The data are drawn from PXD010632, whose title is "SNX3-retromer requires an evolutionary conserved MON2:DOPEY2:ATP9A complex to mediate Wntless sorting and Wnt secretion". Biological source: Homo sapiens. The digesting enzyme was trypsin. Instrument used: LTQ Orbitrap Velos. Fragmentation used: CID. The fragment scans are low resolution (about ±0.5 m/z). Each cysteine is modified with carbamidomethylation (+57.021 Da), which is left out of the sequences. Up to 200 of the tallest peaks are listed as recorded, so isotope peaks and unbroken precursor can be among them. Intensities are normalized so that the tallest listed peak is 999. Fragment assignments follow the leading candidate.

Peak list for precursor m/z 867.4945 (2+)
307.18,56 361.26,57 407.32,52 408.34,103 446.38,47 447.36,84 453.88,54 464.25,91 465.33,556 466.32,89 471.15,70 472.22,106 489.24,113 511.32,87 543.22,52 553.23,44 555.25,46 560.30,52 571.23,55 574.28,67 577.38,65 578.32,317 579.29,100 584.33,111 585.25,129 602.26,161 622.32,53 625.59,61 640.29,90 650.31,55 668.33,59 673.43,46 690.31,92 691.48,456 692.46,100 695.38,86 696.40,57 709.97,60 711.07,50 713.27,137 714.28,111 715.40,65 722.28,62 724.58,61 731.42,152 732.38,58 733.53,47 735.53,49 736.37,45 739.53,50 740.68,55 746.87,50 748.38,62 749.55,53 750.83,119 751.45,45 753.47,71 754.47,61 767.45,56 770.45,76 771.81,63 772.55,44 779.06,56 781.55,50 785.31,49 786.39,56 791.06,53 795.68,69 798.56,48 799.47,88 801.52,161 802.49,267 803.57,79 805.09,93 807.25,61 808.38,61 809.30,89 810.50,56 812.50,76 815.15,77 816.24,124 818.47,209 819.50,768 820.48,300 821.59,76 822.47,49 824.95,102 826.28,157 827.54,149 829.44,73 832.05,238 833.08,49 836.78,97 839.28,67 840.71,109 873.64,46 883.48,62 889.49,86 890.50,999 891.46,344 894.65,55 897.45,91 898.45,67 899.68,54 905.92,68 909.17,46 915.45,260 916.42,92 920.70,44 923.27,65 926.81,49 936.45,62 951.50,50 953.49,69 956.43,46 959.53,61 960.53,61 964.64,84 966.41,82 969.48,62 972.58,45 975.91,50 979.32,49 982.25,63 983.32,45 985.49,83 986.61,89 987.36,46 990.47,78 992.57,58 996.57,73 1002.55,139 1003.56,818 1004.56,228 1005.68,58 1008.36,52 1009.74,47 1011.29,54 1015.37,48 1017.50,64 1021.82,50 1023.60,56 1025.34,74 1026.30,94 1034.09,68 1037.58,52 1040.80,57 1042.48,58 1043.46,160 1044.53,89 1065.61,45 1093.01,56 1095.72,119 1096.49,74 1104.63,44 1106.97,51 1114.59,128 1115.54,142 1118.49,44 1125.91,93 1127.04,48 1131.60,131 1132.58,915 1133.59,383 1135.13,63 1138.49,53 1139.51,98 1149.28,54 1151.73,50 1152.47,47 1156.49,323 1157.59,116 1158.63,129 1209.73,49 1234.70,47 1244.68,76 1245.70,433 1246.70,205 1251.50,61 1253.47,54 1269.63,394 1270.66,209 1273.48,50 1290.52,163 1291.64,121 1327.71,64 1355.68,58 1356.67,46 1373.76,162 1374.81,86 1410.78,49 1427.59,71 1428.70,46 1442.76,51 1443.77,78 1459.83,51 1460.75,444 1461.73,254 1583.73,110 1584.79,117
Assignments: y3 +GVK[Label:2H(4)] 307.18, y4 +T 408.34, y5 +G 465.33, y6 +I 578.32, y7 +L 691.48, y8 +Q 819.50, y9 +A 890.50, y10 +L 1003.56, y11 +E 1132.58, y12 +L 1245.70, y13 +Q 1373.76, y14 +S 1460.75, b4 489.24, b5 +L 602.26, b8 +ELA 915.45, b9 +Q 1043.46, b10 +L 1156.49, b11 +I 1269.63, b15 1583.73, y6-H2O 560.30, y7-H2O 673.43, y10-NH3 986.61, y11-H2O 1114.59, y14-H2O 1442.76, y14-NH3 1443.77, b4-H2O 471.15, b4-NH3 472.22, b5-H2O 584.33, b5-NH3 585.25, b6-H2O 713.27, b7-H2O 826.28, b8-H2O 897.45, b10-H2O 1138.49, b10-NH3 1139.51, a5 574.28, b6 or y14 2+ 731.42, y5 isotope 466.32, y6 isotope 579.29, y7 isotope 692.46, y8 isotope 820.48, y9 isotope 891.46, b8 isotope 916.42, y10 isotope 1004.56, b9 isotope 1044.53, y11 isotope 1133.59, b10 isotope 1157.59, y12 isotope 1246.70, b11 isotope 1270.66, y13 isotope 1374.81, y14 isotope 1461.73, b15 isotope 1584.79
Likeliest peptide: CISQLELAQLIGTGVK[Label:2H(4)]
ID confidence: very high
Formula: C75H128[2H]4N20O24S
Calculated monoisotopic mass: 1732.9695 Da
Mass error: +2.8 ppm
Share of listed intensity explained: 53%
Precursor neutral mass: 1732.974 Da
Order taken from the database: C1-I2, G14-V15